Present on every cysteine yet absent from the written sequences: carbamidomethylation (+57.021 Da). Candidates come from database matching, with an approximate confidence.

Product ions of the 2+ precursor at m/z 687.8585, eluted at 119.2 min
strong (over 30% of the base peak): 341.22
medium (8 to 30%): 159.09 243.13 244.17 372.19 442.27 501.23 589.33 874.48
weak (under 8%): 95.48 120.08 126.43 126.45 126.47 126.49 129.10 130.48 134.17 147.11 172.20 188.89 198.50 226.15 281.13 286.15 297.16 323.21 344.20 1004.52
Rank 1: (pyro)-QFLEWVFTPPK [99%]
Mods: cyclisation to pyroglutamate on the N-terminus; Chemical formula: C70H95N13O16; Calculated monoisotopic mass: 1373.7020 Da; Mass error: +0.3 ppm; Share of listed intensity explained: 88%; Neutral mass: 1373.702 Da
Peak labels: immonium F (120.08), y(1)-H2O (129.10), y(1) (147.11), immonium W (159.09), y(2)-H2O (226.15), internal LE (243.13), y(2) (244.17), internal WV (286.15), y(3)-H2O (323.21), y(3) (341.22), a(3) (344.20), b(3) (372.19), y(4) (442.27), b(4) (501.23), y(5) (589.33), y(7) (874.48)

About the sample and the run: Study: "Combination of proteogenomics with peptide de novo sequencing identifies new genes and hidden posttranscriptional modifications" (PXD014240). Organism of origin: Sordaria macrospora. Sample conditions: strain: R19027 (wild type); genotype: wild type; genome: PRJNA391581; material: mycelium; time: 7 days; medium: BMM liquid medium; method: trypsin digestion, pH 8. Protease: trypsin.